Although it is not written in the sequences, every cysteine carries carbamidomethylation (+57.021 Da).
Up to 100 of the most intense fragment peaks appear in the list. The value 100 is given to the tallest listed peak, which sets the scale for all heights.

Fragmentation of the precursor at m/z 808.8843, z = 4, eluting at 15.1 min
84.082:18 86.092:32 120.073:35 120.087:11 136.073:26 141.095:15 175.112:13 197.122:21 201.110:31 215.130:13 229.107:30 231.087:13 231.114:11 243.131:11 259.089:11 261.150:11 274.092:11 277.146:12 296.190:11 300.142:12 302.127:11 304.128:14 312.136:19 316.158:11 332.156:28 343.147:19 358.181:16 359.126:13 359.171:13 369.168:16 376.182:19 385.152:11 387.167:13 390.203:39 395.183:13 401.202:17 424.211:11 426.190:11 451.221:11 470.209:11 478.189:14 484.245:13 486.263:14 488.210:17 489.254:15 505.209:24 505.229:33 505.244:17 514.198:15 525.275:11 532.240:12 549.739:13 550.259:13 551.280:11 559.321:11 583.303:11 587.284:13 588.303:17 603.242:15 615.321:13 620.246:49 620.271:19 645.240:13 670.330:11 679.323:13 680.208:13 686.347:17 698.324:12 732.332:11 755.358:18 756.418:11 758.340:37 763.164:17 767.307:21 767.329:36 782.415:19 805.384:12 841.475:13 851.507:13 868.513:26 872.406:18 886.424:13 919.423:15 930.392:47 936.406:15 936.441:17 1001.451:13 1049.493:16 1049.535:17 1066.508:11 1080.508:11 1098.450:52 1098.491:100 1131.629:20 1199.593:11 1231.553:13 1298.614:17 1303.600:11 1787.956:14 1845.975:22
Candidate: LKEDAESYLGESVTEAVITVPAYFN(+0.98)DSQR (85%); or something else (15%)
Calculated mass: 3231.5459 Da | Precursor mass error: -11.7 ppm | Matched intensity: 29% | Cleavages seen: 12 of 28 | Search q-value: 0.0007 | Taxon: Helicobacter pylori | Residues the ladder does not order: L1-D4, A5-E6, S7-Y8, G10-I18, T19-V20, S27-R29
What each peak is: y3+ (390.203); y4+ (505.244); y5+ (620.271); y6+ (767.329); y7+ (930.392); y8+ (1001.451); y9+ (1098.491); y9++ (549.739); y11+ (1298.614); b4+ (486.263); b6+ (686.347); b8+ (936.441); b9+ (1049.535); b9++ (525.275); y4-NH3+ (488.210); y5-NH3+ (603.242); y5-NH3++ (302.127); y9-H2O+ (1080.508); y14-H2O++ (782.415); b7-H2O+ (755.358); b8-NH3+ (919.423); immonium K-NH3 (84.082); immonium Y (136.073)

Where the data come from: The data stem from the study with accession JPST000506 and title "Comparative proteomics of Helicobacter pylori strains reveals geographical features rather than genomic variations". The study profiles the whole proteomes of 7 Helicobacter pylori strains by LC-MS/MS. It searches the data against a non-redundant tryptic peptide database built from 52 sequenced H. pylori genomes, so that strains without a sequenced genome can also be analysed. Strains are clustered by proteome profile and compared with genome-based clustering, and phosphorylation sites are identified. Experimental condition: organism: Helicobacter pylori. Peptides were produced with trypsin as the protease.